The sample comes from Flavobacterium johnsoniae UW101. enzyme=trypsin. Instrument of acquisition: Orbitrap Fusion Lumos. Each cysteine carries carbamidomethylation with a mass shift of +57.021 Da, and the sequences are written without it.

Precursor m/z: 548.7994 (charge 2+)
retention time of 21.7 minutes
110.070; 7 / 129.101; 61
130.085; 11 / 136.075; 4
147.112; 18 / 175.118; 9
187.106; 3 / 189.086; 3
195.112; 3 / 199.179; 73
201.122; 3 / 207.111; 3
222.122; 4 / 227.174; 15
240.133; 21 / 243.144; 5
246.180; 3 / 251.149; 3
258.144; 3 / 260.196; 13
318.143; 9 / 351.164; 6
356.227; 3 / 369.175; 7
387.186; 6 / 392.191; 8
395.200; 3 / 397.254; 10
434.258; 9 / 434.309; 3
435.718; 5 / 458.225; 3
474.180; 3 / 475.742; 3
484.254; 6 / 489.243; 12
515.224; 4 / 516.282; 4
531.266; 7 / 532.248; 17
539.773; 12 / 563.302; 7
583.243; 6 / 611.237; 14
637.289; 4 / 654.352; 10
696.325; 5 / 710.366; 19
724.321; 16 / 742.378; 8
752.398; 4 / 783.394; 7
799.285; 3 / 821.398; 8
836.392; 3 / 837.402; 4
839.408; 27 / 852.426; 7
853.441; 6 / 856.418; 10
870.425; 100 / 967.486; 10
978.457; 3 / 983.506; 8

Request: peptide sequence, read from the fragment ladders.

Precursor record: m/z 548.7994 | charge 2+ | neutral mass 1095.584 Da.

The y ions, taken from the C-terminus, build up from water plus a proton (19.018):
y1 147.112: +128.094 = K
y2 260.196: +113.084 = L/I
y3 397.254: +137.058 = H
y5 654.352: +257.098 = a gap consistent with A + W, or C(+57.02) + P, or E + Q
y6 783.394: +129.042 = E
y7 870.425: +87.031 = S
y8 983.506: +113.081 = L/I
MH+ exceeds the last y ion by 113.09, corresponding to L/I

b fragments, read from the N-terminus, starting with one proton (1.007):
b2 227.174: +226.167 = perhaps L/I + L/I
b? 837.402: +610.228 = an unresolved gap
Step from the final b ion to the whole peptide (MH+ - H2O): 241.18 = a gap consistent with K + L/I

Result: LLSE[257.098]HLK, incomplete where a mass is shown. Leu and Ile weigh the same, so both are written L.

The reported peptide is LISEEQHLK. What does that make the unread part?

EQ weighs 257.101, for the gap of 257.098.
Calculated mass 1095.592 Da; observed 1095.584 Da.

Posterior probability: 99%
Assignments: 147.112 [y1 +K], 260.196 [y2 +L], 397.254 [y3 +H], 654.352 [y5 +EQ], 783.394 [y6 +E], 870.425 [y7 +S], 435.718 [y7^2], 983.506 [y8 +I], 227.174 [b2 +LI], 837.402 [b7], 475.742 [b8^2 +L], 129.101 [y1-H2O], 130.085 [y1-NH3], 852.426 [y7-H2O], 199.179 [a2], 201.122 [int(IS)], 251.149 [int(HL)], 474.180 [int(SEEQ)], 110.070 [imm. H]